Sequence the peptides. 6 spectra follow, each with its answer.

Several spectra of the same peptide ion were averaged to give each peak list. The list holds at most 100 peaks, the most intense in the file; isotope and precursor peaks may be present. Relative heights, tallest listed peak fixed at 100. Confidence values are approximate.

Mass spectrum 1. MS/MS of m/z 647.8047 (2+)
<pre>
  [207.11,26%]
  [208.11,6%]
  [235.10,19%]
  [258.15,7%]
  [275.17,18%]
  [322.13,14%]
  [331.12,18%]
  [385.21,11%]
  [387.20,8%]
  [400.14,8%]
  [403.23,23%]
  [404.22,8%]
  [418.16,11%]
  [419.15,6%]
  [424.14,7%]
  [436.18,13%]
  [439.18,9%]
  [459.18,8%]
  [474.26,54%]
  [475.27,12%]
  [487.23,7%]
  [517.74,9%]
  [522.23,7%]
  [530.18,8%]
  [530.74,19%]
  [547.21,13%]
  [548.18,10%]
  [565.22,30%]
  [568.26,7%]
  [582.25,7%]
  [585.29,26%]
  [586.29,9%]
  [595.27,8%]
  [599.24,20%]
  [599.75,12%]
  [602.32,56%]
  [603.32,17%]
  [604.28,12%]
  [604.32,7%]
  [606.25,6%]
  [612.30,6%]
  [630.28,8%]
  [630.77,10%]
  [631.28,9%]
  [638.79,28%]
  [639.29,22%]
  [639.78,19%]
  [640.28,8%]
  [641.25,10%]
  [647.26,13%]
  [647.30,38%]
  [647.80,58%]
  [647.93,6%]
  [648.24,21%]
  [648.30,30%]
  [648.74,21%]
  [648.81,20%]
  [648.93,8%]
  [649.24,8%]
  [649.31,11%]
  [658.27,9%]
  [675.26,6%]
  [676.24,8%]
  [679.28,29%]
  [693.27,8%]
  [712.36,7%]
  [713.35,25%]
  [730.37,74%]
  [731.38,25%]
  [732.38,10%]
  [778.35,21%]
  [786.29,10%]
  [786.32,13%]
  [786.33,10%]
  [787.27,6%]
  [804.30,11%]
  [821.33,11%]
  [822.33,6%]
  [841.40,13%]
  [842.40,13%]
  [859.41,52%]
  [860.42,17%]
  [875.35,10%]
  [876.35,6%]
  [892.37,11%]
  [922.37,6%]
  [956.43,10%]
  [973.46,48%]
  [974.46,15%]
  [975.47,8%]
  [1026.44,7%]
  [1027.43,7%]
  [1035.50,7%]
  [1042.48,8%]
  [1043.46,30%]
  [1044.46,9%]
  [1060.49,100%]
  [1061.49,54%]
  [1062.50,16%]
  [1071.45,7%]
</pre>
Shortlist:
1. SFSNEQQAQQK	99%
Intensity explained: 76%
Bonds covered: 9 of 10
Assignments:
  275.17 y2+
  403.23 y3+
  474.26 y4+
  602.32 y5+
  730.37 y6+
  859.41 y7+
  973.46 y8+
  487.23 y8++
  1060.49 y9+
  530.74 y9++
  604.28 y10++
  235.10 b2+
  322.13 b3+
  436.18 b4+
  565.22 b5+
  693.27 b6+
  821.33 b7+
  892.37 b8+
  258.15 y2-NH3+
  385.21 y3-H2O+
  585.29 y5-NH3+
  713.35 y6-NH3+
  841.40 y7-H2O+
  956.43 y8-NH3+
  1042.48 y9-H2O+
  1043.46 y9-NH3+
  522.23 y9-NH3++
  595.27 y10-H2O++
  418.16 b4-H2O+
  419.15 b4-NH3+
  547.21 b5-H2O+
  548.18 b5-NH3+
  675.26 b6-H2O+
  676.24 b6-NH3+
  804.30 b7-NH3+
  875.35 b8-NH3+
  207.11 a2+
  638.79 precursor-H2O++
  647.80 precursor++
  331.12 int SNE
  459.18 int SNEQ
  208.11 a2+ 13C
  475.27 y4+ 13C
  586.29 y5-NH3+ 13C
  603.32 y5+ 13C
  604.32 y5+ 13C2
  639.29 precursor-H2O++ 13C
  639.78 precursor-H2O++ 13C2
  640.28 precursor-H2O++ 13C3
  648.30 precursor++ 13C
  648.81 precursor++ 13C2
  649.31 precursor++ 13C3
  731.38 y6+ 13C
  732.38 y6+ 13C2
  822.33 b7+ 13C
  842.40 y7-H2O+ 13C
  860.42 y7+ 13C
  876.35 b8-NH3+ 13C
  974.46 y8+ 13C
  975.47 y8+ 13C2
  1044.46 y9-NH3+ 13C
  1061.49 y9+ 13C
  1062.50 y9+ 13C2

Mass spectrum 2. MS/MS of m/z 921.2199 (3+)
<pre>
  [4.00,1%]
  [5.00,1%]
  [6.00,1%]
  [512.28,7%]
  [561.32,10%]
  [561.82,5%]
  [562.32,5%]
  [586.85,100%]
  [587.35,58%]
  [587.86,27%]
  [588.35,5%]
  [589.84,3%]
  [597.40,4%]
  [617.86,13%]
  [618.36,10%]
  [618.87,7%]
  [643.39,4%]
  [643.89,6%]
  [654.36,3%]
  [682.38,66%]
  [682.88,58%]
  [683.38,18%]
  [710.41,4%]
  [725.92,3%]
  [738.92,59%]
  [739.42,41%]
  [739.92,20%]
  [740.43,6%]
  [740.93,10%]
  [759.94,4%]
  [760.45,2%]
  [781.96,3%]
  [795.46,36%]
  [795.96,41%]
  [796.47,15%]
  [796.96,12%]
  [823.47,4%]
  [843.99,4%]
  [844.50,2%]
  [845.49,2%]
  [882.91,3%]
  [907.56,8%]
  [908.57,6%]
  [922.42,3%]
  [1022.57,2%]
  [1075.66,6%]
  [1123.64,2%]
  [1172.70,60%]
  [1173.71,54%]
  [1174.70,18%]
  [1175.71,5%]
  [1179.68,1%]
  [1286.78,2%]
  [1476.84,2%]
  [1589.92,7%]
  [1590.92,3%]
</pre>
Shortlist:
1. RPSILGGAAAGAVIELLPPAPAAAPVLLR	90%
Intensity explained: 94%
Bonds covered: 10 of 28
Assignments:
  597.40 y5+
  907.56 y9+
  1075.66 y11+
  1172.70 y12+
  586.85 y12++
  643.39 y13++
  823.47 b9+
  1022.57 b12+
  561.32 b13++
  617.86 b14++
  682.38 b15++
  1476.84 b16+
  738.92 b16++
  1589.92 b17+
  795.46 b17++
  843.99 b18++
  561.82 b13++ 13C
  562.32 b13++ 13C2
  587.35 y12++ 13C
  587.86 y12++ 13C2
  588.35 y12++ 13C3
  618.36 b14++ 13C
  618.87 b14++ 13C2
  643.89 y13++ 13C
  682.88 b15++ 13C
  683.38 b15++ 13C2
  739.42 b16++ 13C
  739.92 b16++ 13C2
  740.43 b16++ 13C3
  795.96 b17++ 13C
  796.47 b17++ 13C2
  796.96 b17++ 13C3
  844.50 b18++ 13C
  908.57 y9+ 13C
  1173.71 y12+ 13C
  1174.70 y12+ 13C2
  1175.71 y12+ 13C3
  1590.92 b17+ 13C

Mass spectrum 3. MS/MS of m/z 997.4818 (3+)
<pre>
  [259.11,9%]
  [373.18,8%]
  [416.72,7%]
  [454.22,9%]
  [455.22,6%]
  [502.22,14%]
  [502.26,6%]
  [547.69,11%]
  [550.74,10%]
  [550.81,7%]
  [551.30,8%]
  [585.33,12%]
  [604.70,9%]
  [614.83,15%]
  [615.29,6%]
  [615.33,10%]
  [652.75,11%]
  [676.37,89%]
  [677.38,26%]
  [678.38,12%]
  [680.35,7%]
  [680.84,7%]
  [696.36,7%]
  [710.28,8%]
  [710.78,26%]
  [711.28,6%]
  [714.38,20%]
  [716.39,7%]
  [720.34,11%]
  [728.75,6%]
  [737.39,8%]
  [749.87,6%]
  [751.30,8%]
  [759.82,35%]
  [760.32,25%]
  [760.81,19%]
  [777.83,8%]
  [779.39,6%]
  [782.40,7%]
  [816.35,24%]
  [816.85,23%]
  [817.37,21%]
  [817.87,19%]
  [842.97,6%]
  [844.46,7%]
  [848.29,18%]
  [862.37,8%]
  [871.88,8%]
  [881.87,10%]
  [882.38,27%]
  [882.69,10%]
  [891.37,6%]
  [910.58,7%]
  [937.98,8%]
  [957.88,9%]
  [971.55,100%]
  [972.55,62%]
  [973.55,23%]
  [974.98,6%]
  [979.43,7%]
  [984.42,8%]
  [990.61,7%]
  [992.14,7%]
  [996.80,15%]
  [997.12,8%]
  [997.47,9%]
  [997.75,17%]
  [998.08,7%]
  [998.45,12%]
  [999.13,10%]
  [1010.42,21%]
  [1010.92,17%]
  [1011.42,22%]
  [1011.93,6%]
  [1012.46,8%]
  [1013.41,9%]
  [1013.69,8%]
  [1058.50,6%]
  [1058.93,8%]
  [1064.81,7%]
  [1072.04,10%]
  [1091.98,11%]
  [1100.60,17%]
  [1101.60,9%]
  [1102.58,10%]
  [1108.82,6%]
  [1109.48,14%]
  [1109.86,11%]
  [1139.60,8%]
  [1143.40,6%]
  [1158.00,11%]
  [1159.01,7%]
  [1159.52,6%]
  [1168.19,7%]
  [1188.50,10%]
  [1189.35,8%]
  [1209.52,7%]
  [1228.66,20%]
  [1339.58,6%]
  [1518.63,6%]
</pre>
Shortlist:
1. TLC(+57.02)EDNDPM(+15.99)DVLVLMQEPVVPGSFLR	90%
Intensity explained: 38%
Bonds covered: 8 of 25
Organism: Zea mays
Assignments:
  676.37 y6+
  971.55 y9+
  1100.60 y10+
  550.81 y10++
  1228.66 y11+
  614.83 y11++
  680.35 y12++
  842.97 y15++
  1072.04 y19++
  848.29 b7+
  1518.63 b13+
  1143.40 b10-CH4SO+
  997.47 precursor+++
  373.18 int LMQ
  454.22 int QEPV
  502.22 int LMQE
  502.26 int PGSFL
  551.30 y10++ 13C
  615.33 y11++ 13C
  677.38 y6+ 13C
  678.38 y6+ 13C2
  680.84 y12++ 13C
  972.55 y9+ 13C
  973.55 y9+ 13C2
  1101.60 y10+ 13C

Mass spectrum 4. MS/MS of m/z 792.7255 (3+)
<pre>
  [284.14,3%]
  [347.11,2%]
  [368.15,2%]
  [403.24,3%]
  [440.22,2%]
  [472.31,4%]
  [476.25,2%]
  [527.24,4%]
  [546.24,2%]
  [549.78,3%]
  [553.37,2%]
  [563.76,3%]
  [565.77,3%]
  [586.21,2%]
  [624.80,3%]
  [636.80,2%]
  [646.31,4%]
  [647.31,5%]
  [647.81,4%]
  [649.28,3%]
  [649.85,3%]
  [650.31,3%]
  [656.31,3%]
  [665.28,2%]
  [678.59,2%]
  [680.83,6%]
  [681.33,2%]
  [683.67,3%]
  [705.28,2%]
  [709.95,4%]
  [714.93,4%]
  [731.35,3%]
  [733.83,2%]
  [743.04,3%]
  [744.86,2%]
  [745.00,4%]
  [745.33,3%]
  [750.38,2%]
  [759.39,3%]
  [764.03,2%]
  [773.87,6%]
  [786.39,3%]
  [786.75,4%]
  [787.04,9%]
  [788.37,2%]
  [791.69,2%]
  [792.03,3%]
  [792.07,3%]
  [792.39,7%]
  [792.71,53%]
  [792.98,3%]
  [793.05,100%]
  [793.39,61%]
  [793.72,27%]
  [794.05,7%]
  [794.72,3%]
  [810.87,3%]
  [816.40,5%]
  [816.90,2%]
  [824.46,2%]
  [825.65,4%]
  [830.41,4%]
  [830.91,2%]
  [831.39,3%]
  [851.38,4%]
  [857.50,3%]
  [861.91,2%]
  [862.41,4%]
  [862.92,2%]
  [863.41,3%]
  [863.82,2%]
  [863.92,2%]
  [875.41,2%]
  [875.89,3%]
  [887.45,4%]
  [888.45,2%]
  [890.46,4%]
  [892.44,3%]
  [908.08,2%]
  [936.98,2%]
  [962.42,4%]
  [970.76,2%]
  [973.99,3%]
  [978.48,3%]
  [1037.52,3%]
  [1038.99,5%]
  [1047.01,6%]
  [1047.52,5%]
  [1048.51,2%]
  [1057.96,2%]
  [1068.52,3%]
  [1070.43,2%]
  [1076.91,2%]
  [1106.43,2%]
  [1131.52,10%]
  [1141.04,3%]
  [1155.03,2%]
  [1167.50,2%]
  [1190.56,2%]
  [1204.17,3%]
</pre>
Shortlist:
1. PWQNKPLSFFN(+0.98)EGLADELNR	90%
Intensity explained: 57%
Bonds covered: 9 of 19
Assignments:
  646.31 y5+
  830.41 y7+
  887.45 y8+
  1131.52 y10+
  861.91 y15++
  1047.01 y18++
  284.14 b2+
  476.25 b8++
  549.78 b9++
  680.83 b11++
  773.87 b13++
  973.99 y17-H2O++
  787.04 precursor-NH3+++
  792.71 precursor+++
  681.33 b11++ 13C
  793.05 precursor+++ 13C
  793.39 precursor+++ 13C2
  793.72 precursor+++ 13C3
  888.45 y8+ 13C
  1047.52 y18++ 13C

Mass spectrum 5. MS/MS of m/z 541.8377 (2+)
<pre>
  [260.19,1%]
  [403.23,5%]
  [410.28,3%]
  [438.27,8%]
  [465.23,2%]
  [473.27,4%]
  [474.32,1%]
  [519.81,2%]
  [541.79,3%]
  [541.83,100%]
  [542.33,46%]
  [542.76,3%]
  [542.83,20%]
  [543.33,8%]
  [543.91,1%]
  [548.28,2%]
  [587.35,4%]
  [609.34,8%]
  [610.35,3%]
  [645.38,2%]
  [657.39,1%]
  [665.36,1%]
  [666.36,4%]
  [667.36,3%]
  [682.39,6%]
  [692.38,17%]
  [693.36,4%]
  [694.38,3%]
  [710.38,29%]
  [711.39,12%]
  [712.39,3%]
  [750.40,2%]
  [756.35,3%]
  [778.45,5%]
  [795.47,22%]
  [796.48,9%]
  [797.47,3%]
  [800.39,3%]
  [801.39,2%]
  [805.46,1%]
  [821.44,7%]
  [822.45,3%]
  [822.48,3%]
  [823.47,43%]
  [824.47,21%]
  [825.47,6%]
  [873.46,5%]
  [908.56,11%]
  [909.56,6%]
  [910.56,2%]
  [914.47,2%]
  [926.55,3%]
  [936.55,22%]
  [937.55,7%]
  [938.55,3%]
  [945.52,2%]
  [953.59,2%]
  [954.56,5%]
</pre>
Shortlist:
1. RAPINGTLLK	99%
Intensity explained: 85%
Bonds covered: 6 of 9
Organism: Zea mays
Assignments:
  260.19 y2+
  474.32 y4+
  645.38 y6+
  926.55 y9+
  438.27 b4+
  609.34 b6+
  710.38 b7+
  823.47 b8+
  936.55 b9+
  908.56 y9-H2O+
  692.38 b7-H2O+
  693.36 b7-NH3+
  805.46 b8-H2O+
  403.23 b8-H2O++
  410.28 a4+
  682.39 a7+
  795.47 a8+
  541.83 precursor++
  542.33 precursor++ 13C
  542.83 precursor++ 13C2
  543.33 precursor++ 13C3
  610.35 b6+ 13C
  711.39 b7+ 13C
  712.39 b7+ 13C2
  796.48 a8+ 13C
  797.47 a8+ 13C2
  824.47 b8+ 13C
  825.47 b8+ 13C2
  909.56 y9-H2O+ 13C
  910.56 y9-H2O+ 13C2
  937.55 b9+ 13C
  938.55 b9+ 13C2

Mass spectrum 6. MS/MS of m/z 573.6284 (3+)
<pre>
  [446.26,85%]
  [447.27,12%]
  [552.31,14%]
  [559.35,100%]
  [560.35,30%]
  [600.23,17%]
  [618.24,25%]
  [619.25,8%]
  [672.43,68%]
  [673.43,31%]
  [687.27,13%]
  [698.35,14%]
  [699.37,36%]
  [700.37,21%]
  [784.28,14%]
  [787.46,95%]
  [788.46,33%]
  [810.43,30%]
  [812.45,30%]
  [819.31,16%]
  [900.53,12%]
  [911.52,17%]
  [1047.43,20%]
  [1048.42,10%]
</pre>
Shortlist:
1. SDQWTSNLDLLTGLR	90%
Intensity explained: 77%
Bonds covered: 6 of 14
Assignments:
  446.26 y4+
  559.35 y5+
  672.43 y6+
  787.46 y7+
  900.53 y8+
  618.24 b5+
  819.31 b7+
  1047.43 b9+
  600.23 b5-H2O+
  687.27 b6-H2O+
  447.27 y4+ 13C
  560.35 y5+ 13C
  619.25 b5+ 13C
  673.43 y6+ 13C
  788.46 y7+ 13C
  1048.42 b9+ 13C

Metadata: The sample is from Zea mays. The technique used to fragment the peptides was CID.